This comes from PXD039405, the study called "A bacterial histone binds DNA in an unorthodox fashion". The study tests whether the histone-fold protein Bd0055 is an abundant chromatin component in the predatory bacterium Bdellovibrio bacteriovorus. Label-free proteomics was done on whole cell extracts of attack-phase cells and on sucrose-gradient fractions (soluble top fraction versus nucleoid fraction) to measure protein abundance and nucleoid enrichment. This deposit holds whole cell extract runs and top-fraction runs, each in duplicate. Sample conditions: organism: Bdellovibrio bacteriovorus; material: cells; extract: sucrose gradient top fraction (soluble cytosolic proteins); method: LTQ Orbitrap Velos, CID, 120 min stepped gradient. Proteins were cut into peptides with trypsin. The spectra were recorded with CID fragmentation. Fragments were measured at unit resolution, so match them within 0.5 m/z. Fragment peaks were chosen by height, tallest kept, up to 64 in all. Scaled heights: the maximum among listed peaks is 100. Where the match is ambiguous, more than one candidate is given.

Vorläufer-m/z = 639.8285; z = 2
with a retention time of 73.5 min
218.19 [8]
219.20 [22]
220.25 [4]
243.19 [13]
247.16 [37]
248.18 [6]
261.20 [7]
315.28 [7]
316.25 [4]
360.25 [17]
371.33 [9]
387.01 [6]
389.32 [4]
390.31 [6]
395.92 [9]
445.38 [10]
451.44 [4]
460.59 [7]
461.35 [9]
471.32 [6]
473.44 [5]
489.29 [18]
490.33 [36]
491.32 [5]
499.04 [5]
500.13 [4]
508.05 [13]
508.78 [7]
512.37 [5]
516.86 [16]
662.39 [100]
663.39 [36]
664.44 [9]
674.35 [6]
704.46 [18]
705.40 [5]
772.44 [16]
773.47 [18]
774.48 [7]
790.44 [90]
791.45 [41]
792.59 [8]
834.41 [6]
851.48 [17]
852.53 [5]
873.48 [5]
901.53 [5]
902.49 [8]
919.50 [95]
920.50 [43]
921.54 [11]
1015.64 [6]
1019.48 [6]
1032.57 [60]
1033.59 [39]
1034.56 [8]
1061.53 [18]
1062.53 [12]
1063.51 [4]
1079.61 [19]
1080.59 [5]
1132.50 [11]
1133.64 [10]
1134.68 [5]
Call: VFIEQGC(cam)NIAK
Certainty: near certain, 99%
Mods: carbamidomethylation on C7 | Chemical formula: C56H91N15O17S | Monoisotopic mass: 1277.6438 Da | Error: -1.1 ppm | Backbone bonds with an ion: 8 of 10 | From protein: Succinate--CoA ligase [ADP-forming] subunit beta (sucC, Q6MGW1) | Position in protein: 96-106 | Protein's organism: Bdellovibrio bacteriovorus | Measured neutral mass: 1277.642 Da | Residues whose order the peaks leave open: V1-F2, N8-I9
Explained peaks:
- 218.19: y(2)
- 445.38: y(4)
- 662.39: y(6)
- 790.44: y(7)
- 395.92: y(7)(2+)
- 919.50: y(8)
- 1032.57: y(9)
- 516.86: y(9)(2+)
- 247.16: b(2)
- 360.25: b(3)
- 489.29: b(4)
- 674.35: b(6)
- 834.41: b(7)
- 1061.53: b(9)
- 1132.50: b(10)
- 772.44: y(7)-H2O
- 773.47: y(7)-NH3
- 901.53: y(8)-H2O
- 902.49: y(8)-NH3
- 471.32: b(4)-H2O
- 219.20: a(2)
- 461.35: a(4)
- 663.39: y(6)+i
- 774.48: y(7)-NH3+i
- 791.45: y(7)+i
- 920.50: y(8)+i
- 1033.59: y(9)+i
- 1062.53: b(9)+i